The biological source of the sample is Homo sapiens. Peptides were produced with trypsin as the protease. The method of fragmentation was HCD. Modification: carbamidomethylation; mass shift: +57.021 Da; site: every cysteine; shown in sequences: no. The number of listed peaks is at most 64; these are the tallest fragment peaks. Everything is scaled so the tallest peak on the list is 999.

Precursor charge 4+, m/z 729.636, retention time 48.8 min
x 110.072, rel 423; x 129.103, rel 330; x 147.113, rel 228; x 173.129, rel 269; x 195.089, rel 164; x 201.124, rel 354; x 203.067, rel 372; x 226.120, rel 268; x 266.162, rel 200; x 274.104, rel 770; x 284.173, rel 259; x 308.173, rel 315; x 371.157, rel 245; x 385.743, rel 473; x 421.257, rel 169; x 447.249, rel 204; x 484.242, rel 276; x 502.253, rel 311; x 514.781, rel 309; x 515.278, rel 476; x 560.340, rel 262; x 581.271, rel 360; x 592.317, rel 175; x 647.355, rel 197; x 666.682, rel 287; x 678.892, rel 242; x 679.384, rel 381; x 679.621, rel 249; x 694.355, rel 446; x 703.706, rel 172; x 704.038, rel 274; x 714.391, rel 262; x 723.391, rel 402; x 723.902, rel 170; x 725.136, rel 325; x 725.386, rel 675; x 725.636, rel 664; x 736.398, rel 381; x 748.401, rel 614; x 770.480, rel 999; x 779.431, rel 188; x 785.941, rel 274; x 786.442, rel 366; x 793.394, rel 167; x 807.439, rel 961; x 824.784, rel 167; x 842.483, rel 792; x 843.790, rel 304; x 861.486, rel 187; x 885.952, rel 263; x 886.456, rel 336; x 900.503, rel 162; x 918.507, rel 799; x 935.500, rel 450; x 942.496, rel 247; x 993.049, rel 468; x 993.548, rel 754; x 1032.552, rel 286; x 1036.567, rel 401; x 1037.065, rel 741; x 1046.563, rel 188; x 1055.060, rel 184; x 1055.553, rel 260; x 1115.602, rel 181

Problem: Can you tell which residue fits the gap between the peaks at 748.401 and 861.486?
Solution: gap=113.085; residue=leucine or isoleucine (L/I); residue mass=113.084

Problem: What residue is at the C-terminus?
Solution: Residue: lysine (K).

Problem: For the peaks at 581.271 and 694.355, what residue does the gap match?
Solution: The gap comes to 113.084. The residue that fits is leucine or isoleucine (L/I), residue mass 113.084.

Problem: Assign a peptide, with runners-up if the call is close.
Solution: SDALGHILPQLGKDWTHQGITSLYHK
Confidence: very strong, 99%
Could also be: n/a

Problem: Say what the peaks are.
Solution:
110.07 → Imm-H
129.10 → y_1-H2O
147.11 → y_1
173.13 → internal SL-CO
195.09 → internal GH
201.12 → internal SL
203.07 → b_2
226.12 → internal PQ
266.16 → y_2-H2O
274.10 → b_3
284.17 → y_2
308.17 → internal LGH
421.26 → internal LGHI
514.78 → y_9-H2O 2+
515.28 → y_9-NH3 2+
581.27 → b_6
592.32 → y_10 2+
647.36 → y_5
666.68 → b_18 3+
694.36 → b_7
703.71 → y_18 3+
704.04 → y_18 3+ 13C
714.39 → b_14-H2O 2+
723.39 → b_14 2+
725.14 → precursor-H2O 4+
725.39 → precursor-NH3 4+
725.64 → precursor-NH3 4+ 13C
748.40 → y_6
793.39 → y_13 2+
807.44 → b_8
824.78 → y_21 3+
843.79 → y_22 3+
861.49 → y_7
885.95 → y_15 2+
886.46 → y_15 2+ 13C
900.50 → y_8-H2O
918.51 → y_8
942.50 → y_16 2+
1032.55 → b_10
1046.56 → y_9
1055.06 → y_18 2+
1055.55 → y_18 2+ 13C

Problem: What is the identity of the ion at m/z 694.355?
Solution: At m/z 694.355: b_7, corresponding to the first 7 residues (SDALGHI), charge 1+.

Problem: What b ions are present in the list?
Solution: b2, b3, b6, b7, b8, b10, b14 and b18.

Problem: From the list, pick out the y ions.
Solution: y1, y2, y5, y6, y7, y8, y9, y10, y13, y15, y16, y18, y21 and y22.